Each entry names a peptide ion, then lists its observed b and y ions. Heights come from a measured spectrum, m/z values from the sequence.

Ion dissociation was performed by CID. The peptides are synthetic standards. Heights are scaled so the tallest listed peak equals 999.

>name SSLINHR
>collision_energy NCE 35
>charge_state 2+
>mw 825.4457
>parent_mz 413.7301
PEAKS
175.071; 216 = b2
175.119; 216 = y1
270.156; 588 = y4^2+
288.155; 235 = b3
312.178; 234 = y2
326.674; 999 = b6^2+
326.698; 999 = y5^2+
370.214; 367 = y6^2+
401.239; 86 = b4
426.221; 983 = y3
515.282; 27 = b5
539.305; 981 = y4
652.341; 391 = b6
652.389; 391 = y5
739.421; 12 = y6

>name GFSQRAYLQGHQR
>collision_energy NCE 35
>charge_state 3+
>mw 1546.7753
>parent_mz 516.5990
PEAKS
175.119; 17 = y1
205.097; 48 = b2
220.622; 23 = y3^2+
249.133; 40 = y4^2+
292.129; 12 = b3
303.178; 77 = y2
313.162; 20 = y5^2+
324.167; 5 = b6^2+
369.704; 71 = y6^2+
405.698; 33 = b7^2+
420.188; 4 = b4
440.236; 89 = y3
451.236; 20 = y7^2+
462.240; 79 = b8^2+
486.754; 17 = y8^2+
497.258; 730 = y4
526.270; 11 = b9^2+
554.780; 16 = b10^2+
564.805; 44 = y9^2+
576.289; 24 = b5
623.310; 61 = b11^2+
625.316; 294 = y5
628.834; 85 = y10^2+
647.326; 49 = b6
672.350; 999 = y11^2+
687.339; 56 = b12^2+
738.401; 84 = y6
810.389; 130 = b7
901.464; 8 = y7
923.473; 90 = b8
972.501; 3 = y8
1051.532; 25 = b9
1108.553; 12 = b10
1245.612; 1 = b11

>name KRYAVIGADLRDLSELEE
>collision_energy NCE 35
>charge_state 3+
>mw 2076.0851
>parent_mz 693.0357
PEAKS
260.156; 14 = b4^2+
277.103; 38 = y2
285.203; 4 = b2
366.232; 11 = b6^2+
390.187; 49 = y3
430.261; 14 = b8^2+
448.267; 3 = b3
487.775; 35 = b9^2+
495.741; 2 = y8^2+
519.230; 22 = y4
519.304; 22 = b4
544.317; 18 = b10^2+
552.283; 10 = y9^2+
606.262; 52 = y5
609.796; 5 = y10^2+
618.372; 39 = b5
622.367; 45 = b11^2+
645.315; 27 = y11^2+
673.825; 54 = y12^2+
679.881; 64 = b12^2+
719.346; 11 = y6
731.456; 9 = b6
736.423; 276 = b13^2+
779.902; 98 = y14^2+
779.939; 98 = b14^2+
788.478; 8 = b7
815.420; 5 = y15^2+
834.373; 8 = y7
844.460; 679 = b15^2+
859.515; 11 = b8
901.002; 999 = b16^2+
965.523; 821 = b17^2+
974.542; 49 = b9
975.002; 49 = y17^2+
990.474; 9 = y8
1103.558; 15 = y9
1218.585; 5 = y10
1289.622; 1 = y11
1346.643; 2 = y12

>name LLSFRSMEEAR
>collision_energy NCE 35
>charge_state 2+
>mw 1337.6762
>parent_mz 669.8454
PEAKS
227.175; 43 = b2
246.156; 426 = y2
309.192; 5 = b5^2+
314.207; 51 = b3
318.145; 21 = y5^2+
375.199; 174 = y3
418.228; 30 = b7^2+
461.276; 37 = b4
482.750; 45 = b8^2+
504.241; 154 = y4
513.245; 109 = y8^2+
547.271; 358 = b9^2+
556.761; 168 = y9^2+
613.303; 145 = y10^2+
617.377; 190 = b5
635.282; 226 = y5
704.409; 80 = b6
722.314; 241 = y6
835.449; 79 = b7
878.415; 25 = y7
964.492; 416 = b8
1025.483; 17 = y8
1093.535; 999 = b9
1112.515; 26 = y9
1164.572; 218 = b10
1225.599; 3 = y10

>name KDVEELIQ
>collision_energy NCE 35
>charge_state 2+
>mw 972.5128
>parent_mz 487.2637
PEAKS
147.076; 217 = y1
244.129; 12 = b2
260.160; 135 = y2
301.145; 1 = b5^2+
343.198; 36 = b3
357.687; 9 = b6^2+
373.245; 102 = y3
414.229; 46 = b7^2+
472.240; 80 = b4
502.287; 57 = y4
601.283; 169 = b5
631.330; 31 = y5
714.367; 250 = b6
730.398; 11 = y6
827.451; 999 = b7
845.425; 4 = y7

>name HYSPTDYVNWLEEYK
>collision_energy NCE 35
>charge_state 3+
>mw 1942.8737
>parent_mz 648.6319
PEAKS
220.113; 2 = y3^2+
243.111; 10 = b4^2+
284.634; 15 = y4^2+
301.130; 88 = b2
310.176; 224 = y2
341.176; 6 = y5^2+
351.148; 20 = b6^2+
388.162; 27 = b3
432.680; 317 = b7^2+
434.216; 94 = y6^2+
439.219; 198 = y3
482.214; 824 = b8^2+
485.214; 8 = b4
491.237; 343 = y7^2+
539.235; 96 = b9^2+
540.772; 88 = y8^2+
568.261; 539 = y4
586.262; 49 = b5
622.303; 104 = y9^2+
632.275; 793 = b10^2+
679.817; 29 = y10^2+
681.345; 548 = y5
688.817; 623 = b11^2+
701.289; 363 = b6
730.341; 6 = y11^2+
753.338; 320 = b12^2+
778.867; 11 = y12^2+
817.860; 307 = b13^2+
822.383; 16 = y13^2+
864.352; 660 = b7
867.425; 339 = y6
899.391; 999 = b14^2+
903.915; 11 = y14^2+
963.421; 282 = b8
981.468; 802 = y7
1077.464; 181 = b9
1080.536; 70 = y8
1243.599; 5 = y9
1263.543; 40 = b10
1358.626; 3 = y10
1376.627; 8 = b11
1505.670; 1 = b12
1634.712; 4 = b13

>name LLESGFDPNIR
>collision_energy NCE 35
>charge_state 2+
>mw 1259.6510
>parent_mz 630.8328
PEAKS
227.175; 248 = b2
288.203; 23 = y2
307.666; 1 = y5^2+
356.218; 146 = b3
381.201; 10 = y6^2+
402.246; 20 = y3
409.711; 9 = y7^2+
443.250; 128 = b4
453.227; 9 = y8^2+
499.299; 999 = y4
500.271; 403 = b5
574.291; 115 = y10^2+
614.326; 599 = y5
647.340; 148 = b6
761.394; 472 = y6
762.367; 555 = b7
818.416; 545 = y7
859.420; 3 = b8
905.448; 827 = y8
973.463; 14 = b9
1034.490; 668 = y9
1086.547; 68 = b10
1147.574; 13 = y10